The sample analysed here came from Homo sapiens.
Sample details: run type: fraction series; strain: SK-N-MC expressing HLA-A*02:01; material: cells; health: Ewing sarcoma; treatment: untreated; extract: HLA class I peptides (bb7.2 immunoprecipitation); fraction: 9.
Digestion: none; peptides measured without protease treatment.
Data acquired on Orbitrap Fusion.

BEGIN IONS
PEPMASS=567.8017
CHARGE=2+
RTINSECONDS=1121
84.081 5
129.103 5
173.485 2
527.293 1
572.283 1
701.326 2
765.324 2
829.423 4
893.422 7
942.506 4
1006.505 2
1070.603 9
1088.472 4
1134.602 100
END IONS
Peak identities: y6 at 765.324 | y7 at 893.422 | y8 at 1006.505 | y6-CH4SO at 701.326 | y8-CH4SO at 942.506 | imm K-NH3 at 84.081
Best match: KLKENM[Oxidation]ERA (0.90)
Formula: C46H83N15O16S
Monoisotopic mass: 1133.5863 Da
Explained intensity: 14%
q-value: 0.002
Source protein: Bifunctional 3'-5' exonuclease/ATP-dependent helicase WRN (WRN, Q14191)
Organism: Homo sapiens